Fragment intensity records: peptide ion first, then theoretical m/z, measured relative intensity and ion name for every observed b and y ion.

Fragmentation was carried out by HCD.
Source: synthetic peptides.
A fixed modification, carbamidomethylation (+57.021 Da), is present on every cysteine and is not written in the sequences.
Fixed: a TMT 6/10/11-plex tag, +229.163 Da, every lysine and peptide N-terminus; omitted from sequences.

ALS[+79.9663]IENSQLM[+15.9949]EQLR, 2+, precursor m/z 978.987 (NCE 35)
175.1190 45% <y1>
288.2030 8% <y2>
301.2073 100% <b1>
414.2914 56% <b2>
416.2616 31% <y3>
545.3042 15% <y4>
567.7822 1% <y9++>
692.3396 2% <y5>
805.4236 3% <y6>
823.4164 4% <b5>
933.4822 2% <y7>
937.4594 3% <b6>
1020.5143 3% <y8>
1134.5571 8% <y9>
1152.5499 2% <b8>
1263.5997 3% <y10>
1376.6838 2% <y11>

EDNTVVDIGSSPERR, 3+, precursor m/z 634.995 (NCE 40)
166.1137 41% <y2++>
175.1190 60% <y1>
279.1613 9% <y4++>
322.6774 8% <y5++>
331.2201 21% <y2>
359.2128 14% <b1>
394.7041 15% <y7++>
451.2462 79% <y8++>
474.2397 42% <b2>
508.7596 4% <y9++>
557.3154 7% <y4>
558.2927 4% <y10++>
588.2827 51% <b3>
607.8280 2% <y11++>
644.3475 5% <y5>
658.3519 2% <y12++>
689.3303 100% <b4>
715.3734 10% <y13++>
731.3795 4% <y6>
772.8868 2% <y14++>
788.3987 55% <y7>
864.9337 3% <b14++>
887.4672 9% <b6>
901.4850 8% <y8>
1002.4941 37% <b7>
1016.5120 4% <y9>
1115.5781 4% <y10>
1172.5996 1% <b9>

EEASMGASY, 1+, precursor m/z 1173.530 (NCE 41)
182.0812 3% <y1>
269.1132 3% <y2>
359.2128 64% <b1>
488.2554 100% <b2>
559.2925 49% <b3>
646.3245 45% <b4>
777.3651 11% <b5>
834.3865 17% <b6>
905.4236 2% <b7>

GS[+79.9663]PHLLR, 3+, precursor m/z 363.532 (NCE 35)
175.1190 68% <y1>
269.6766 43% <y4++>
287.1917 16% <b1>
288.2030 40% <y2>
318.2030 15% <y5++>
344.6545 5% <b4++>
401.2871 100% <y3>
454.1900 4% <b2>
538.3460 38% <y4>
635.3987 2% <y5>

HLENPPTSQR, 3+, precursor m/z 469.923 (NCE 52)
175.1190 28% <y1>
184.1182 8% <b1++>
294.6586 2% <y5++>
303.1775 5% <y2>
305.1815 2% <b3++>
367.2291 100% <b1>
390.2096 9% <y3>
480.3132 16% <b2>
491.2572 15% <y4>
588.3100 28% <y5>
609.3558 7% <b3>
685.3628 7% <y6>
723.3987 2% <b4>

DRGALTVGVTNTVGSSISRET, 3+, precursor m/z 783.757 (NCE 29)
345.1971 7% <b1>
371.7241 4% <b5++>
405.2092 2% <y3>
422.2479 14% <b6++>
471.7821 16% <b7++>
492.2412 11% <y4>
500.2929 62% <b8++>
501.2982 4% <b2>
549.8271 52% <b9++>
600.3509 43% <b10++>
605.3253 5% <y5>
657.3724 54% <b11++>
692.3574 12% <y6>
707.8962 55% <b12++>
742.4409 4% <b5>
757.4304 25% <b13++>
779.3893 18% <y7>
785.9412 12% <b14++>
829.4572 7% <b15++>
836.4108 100% <y8>
843.4886 5% <b6>
872.9732 4% <b16++>
935.4792 38% <y9>
942.5570 5% <b7>
973.0312 2% <b18++>
999.5784 20% <b8>
1003.0373 2% <y20++>
1036.5270 20% <y10>
1098.6469 12% <b9>
1150.5698 20% <y11>
1199.6946 5% <b10>
1251.6176 20% <y12>
1313.7374 2% <b11>
1407.7074 5% <y14>

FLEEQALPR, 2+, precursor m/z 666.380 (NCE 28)
175.1190 27% <y1>
272.1717 52% <y2>
377.2386 95% <b1>
385.2558 13% <y3>
456.2929 15% <y4>
490.3227 29% <b2>
584.3515 93% <y5>
619.3653 83% <b3>
713.3940 67% <y6>
748.4079 74% <b4>
842.4366 29% <y7>
876.4664 26% <b5>
947.5035 66% <b6>
955.5208 80% <y8>
1060.5876 100% <b7>

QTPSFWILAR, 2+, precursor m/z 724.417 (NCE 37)
175.1190 85% <y1>
246.1561 13% <y2>
358.2288 100% <b1>
359.2401 22% <y3>
459.2765 61% <b2>
472.3242 10% <y4>
545.8058 2% <y9++>
556.3292 1% <b3>
643.3613 17% <b4>
658.4035 9% <y5>
790.4297 79% <b5>
805.4719 7% <y6>
892.5040 7% <y7>
976.5090 60% <b6>
989.5567 85% <y8>
1089.5930 29% <b7>
1090.6044 64% <y9>
1202.6771 14% <b8>
1273.7142 15% <b9>

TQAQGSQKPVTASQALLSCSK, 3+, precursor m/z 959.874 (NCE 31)
331.2179 12% <b1>
376.2757 21% <y1>
459.2765 12% <b2>
463.3078 10% <y2>
530.3136 10% <b3>
623.3384 20% <y3>
644.3747 100% <b8++>
658.3721 15% <b4>
710.3704 71% <y4>
742.4353 35% <b10++>
792.9591 31% <b11++>
795.9398 6% <y13++>
802.4257 6% <b6>
823.4545 48% <y5>
828.4777 41% <b12++>
871.9937 23% <b13++>
930.4843 15% <b7>
936.0230 38% <b14++>
936.5386 55% <y6>
971.5416 66% <b15++>
974.5687 7% <y14++>
1007.5757 25% <y7>
1028.0836 64% <b16++>
1038.5980 9% <y15++>
1082.1140 9% <y16++>
1084.6256 55% <b17++>
1110.6248 18% <y17++>
1128.1416 16% <b18++>
1135.6343 11% <y8>
1174.6541 12% <y18++>
1210.1726 21% <y19++>
1222.6663 26% <y9>
1274.2019 10% <y20++>
1287.7421 13% <b8>
1293.7034 13% <y10>
1394.7511 11% <y11>
1590.8723 22% <y13>